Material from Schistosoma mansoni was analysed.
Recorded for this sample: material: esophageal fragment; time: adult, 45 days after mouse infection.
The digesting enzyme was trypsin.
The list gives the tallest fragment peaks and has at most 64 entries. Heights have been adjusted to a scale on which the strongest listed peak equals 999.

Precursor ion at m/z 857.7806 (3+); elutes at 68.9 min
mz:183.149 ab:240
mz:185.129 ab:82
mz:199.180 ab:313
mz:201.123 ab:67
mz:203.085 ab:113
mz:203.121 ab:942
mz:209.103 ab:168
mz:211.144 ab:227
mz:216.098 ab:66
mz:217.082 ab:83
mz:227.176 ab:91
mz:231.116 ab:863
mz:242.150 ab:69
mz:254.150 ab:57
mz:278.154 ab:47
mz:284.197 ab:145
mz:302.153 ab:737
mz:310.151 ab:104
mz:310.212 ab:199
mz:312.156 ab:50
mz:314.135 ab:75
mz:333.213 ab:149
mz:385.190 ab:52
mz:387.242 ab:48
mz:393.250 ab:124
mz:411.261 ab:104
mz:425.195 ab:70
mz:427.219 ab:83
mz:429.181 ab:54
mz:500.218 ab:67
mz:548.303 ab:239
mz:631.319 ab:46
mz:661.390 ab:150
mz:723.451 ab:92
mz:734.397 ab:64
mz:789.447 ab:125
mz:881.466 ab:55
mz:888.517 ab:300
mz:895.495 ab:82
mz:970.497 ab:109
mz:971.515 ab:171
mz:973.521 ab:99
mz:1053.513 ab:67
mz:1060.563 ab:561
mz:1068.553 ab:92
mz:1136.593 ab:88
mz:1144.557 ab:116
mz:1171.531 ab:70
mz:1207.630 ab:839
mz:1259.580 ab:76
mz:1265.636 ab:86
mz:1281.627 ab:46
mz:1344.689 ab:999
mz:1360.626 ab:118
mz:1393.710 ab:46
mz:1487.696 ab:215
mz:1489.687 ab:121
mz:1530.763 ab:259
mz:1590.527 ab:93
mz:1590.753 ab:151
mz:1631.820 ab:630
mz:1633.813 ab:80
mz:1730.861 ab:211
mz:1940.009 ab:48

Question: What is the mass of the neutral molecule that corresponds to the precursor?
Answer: 2570.320 Da = 3 × (m/z − 1.00728).

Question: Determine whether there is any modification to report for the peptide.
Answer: The answer is no.

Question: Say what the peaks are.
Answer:
m/z 333.213: y3
m/z 548.303: y5
m/z 661.390: y6
m/z 789.447: y7
m/z 888.517: y8
m/z 1060.563: y10
m/z 1207.630: y11
m/z 1344.689: y12
m/z 1530.763: y13
m/z 1631.820: y14
m/z 231.116: b2
m/z 302.153: b3
m/z 203.121: a2
m/z 183.149: int PI-CO
m/z 185.129: int AL
m/z 201.123: int LS
m/z 203.085: int MA
m/z 211.144: int PI
m/z 216.098: int SQ
m/z 217.082: int SE
m/z 242.150: int QL
m/z 310.212: int PIV
m/z 314.135: int SEP
m/z 411.261: int PIVT
m/z 425.195: int TWH
m/z 427.219: int LSEP
m/z 734.397: int PIVTWH

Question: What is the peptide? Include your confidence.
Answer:
1. VMALSEPIVTWHFGDVQLSQSVK - confident

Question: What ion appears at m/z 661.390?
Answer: What appears at m/z 661.390 is y6, namely the last 6 residues (LSQSVK), charge 1+.

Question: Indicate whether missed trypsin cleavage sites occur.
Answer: No missed sites.